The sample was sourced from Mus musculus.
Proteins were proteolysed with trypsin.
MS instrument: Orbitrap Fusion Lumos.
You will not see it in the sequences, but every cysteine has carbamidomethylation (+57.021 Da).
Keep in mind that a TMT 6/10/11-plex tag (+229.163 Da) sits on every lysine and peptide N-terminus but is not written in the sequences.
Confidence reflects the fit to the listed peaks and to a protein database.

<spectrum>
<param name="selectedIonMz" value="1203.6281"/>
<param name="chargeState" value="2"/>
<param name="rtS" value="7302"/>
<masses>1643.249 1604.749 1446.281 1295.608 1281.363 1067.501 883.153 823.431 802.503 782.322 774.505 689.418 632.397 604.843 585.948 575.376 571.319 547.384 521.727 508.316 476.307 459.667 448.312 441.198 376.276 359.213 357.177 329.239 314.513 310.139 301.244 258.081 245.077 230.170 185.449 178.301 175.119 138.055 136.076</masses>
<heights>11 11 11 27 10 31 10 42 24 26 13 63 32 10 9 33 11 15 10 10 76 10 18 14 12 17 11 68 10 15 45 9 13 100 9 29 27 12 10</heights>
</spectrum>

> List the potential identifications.
VFVGGLPPDIDEDEITASFR
Assignment confidence: 0.99

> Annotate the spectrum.
y1: 175.119
tag ion: 230.170
DE internal: 245.077
a1: 301.244
PPD internal: 310.139
b1: 329.239
PDID internal: 441.198
a2: 448.312
b2: 476.307
a3: 547.384
b3: 575.376
b4: 632.397
b5: 689.418
a6: 774.505
b6: 802.503
y7: 823.431
y9: 1067.501
y11: 1295.608
y14: 1604.749

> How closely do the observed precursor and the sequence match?
Referenced to the computed m/z of 1203.6231, the error is +4.1 ppm.

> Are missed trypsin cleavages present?
No, none.